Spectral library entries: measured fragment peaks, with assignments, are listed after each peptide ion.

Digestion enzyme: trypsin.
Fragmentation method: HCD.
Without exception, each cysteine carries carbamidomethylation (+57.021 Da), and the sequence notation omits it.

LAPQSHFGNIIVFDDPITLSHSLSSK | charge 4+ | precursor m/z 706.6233
211.144 23
213.086 10
213.159 16
215.139 8
219.149 51
225.098 25
226.119 21
234.144 17 y2
235.106 11
247.144 23
263.102 18
294.180 19 int. PIT-H2O
312.131 8 int. SHS
312.192 20 int. PIT
319.140 10 int. FGN
321.176 27 y3
327.653 11
328.114 14 int. DDP
362.167 18
370.676 15
376.161 11
378.129 37 int. FDD
384.674 100
407.204 11
418.706 17
422.214 8
425.214 10 int. LSHS
427.219 78 int. DPIT
432.704 12
434.261 12 y4
441.216 59
450.209 20 int. PQSH
462.738 9
475.183 9 int. FDDP
476.736 8 b9 2+
477.188 9
483.761 10
497.759 11
519.278 9
521.294 33 y5
569.282 10
585.329 33 y11 2+
597.280 13 int. PQSHF
640.344 8 y6-H2O
654.292 8
656.313 10
658.351 30 y6
727.370 9 y7-H2O
745.383 51 y7
768.341 62
853.431 13
858.467 28 y8
881.426 64
941.506 8 y9-H2O
952.461 30 b9
959.515 77 y9
994.511 19
1065.547 17 b10
1072.600 18 y10
1093.577 10
1151.646 9 y11-H2O
1169.651 46 y11
1284.672 9 y12
1399.709 10 y13
Confidence: almost certain, 99%